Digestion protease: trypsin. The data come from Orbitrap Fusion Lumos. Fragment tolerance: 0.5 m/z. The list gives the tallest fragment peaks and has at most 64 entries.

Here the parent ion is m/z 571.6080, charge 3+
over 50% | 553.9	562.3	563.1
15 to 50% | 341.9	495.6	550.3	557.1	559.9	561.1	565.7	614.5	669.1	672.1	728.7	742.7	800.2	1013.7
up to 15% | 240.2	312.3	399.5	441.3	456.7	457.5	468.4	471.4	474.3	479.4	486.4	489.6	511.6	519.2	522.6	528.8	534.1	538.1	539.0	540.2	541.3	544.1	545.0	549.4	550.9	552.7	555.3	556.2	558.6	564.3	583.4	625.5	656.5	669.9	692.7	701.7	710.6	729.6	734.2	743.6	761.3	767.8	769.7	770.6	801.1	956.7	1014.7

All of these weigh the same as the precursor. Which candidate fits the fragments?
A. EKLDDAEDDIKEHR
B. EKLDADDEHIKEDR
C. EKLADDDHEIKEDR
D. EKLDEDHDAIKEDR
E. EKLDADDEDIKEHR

A fits best. Looking at matched b and y ions, we get 13 for A, 8 for B, 5 for C, 7 for D and 11 for E.

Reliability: 99%
Ions assigned:
y2: 312.3
y3: 441.3
y7 2+: 456.7
y9 2+: 557.1
y10 2+: 614.5
y12 2+: 728.7
b2-H2O: 240.2
y5 2+ or y8-H2O 3+: 341.9
y11 2+ or b6: 672.1
b12-H2O 2+ or b12-NH3 2+: 692.7
b13-H2O 2+ or b13-NH3 2+: 761.3
p-H2O 3+: 565.7